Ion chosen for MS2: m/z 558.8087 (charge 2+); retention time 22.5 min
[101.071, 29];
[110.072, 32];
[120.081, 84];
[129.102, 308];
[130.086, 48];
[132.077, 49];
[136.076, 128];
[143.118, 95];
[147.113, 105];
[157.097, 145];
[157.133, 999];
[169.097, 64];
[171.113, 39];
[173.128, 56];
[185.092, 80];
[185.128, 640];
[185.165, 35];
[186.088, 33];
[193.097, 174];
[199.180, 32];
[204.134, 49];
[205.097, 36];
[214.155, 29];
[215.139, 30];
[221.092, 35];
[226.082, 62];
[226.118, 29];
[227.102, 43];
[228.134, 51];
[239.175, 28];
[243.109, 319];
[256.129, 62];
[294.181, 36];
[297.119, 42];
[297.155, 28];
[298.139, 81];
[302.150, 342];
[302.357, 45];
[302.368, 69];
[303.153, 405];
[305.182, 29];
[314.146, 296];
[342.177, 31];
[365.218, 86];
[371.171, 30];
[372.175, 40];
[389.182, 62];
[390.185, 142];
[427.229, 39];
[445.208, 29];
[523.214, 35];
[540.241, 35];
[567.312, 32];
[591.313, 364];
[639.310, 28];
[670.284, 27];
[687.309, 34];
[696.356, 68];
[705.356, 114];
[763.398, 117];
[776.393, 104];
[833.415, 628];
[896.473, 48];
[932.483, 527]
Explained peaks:
147.113  y1 +K
294.181  y2 +F
365.218  y3 +A
591.313  y5 +PE
705.356  y6 +N
776.393  y7 +A
833.415  y8 +G
932.483  y9 +V
185.128  b2 +AI
129.102  y1-H2O
130.086  y1-NH3
157.133  a2
157.097  internal VG
186.088  internal AN
227.102  internal PE
228.134  internal VGA
243.109  internal GAN
298.139  internal PEA
342.177  internal VGAN
445.208  internal PEAF
120.081  Imm-F
Putative IDs:
- AIVGANPEAFK, probability 0.99
Modifications: none; Molecular formula: C51H81N13O15; Theoretical neutral mass: 1115.5975 Da; Error: +4.8 ppm; Share of listed intensity explained: 60%; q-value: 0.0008; Observed mass: 1115.603 Da; Order taken from the database: A1-I2, P7-E8

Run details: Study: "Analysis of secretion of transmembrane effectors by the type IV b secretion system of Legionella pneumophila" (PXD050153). The sample is from Legionella pneumophila. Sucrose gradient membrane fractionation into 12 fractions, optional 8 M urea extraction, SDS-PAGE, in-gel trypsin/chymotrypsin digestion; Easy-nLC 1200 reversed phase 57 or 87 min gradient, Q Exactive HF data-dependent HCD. Peptides were generated by digestion with trypsin. Fragmentation | HCD.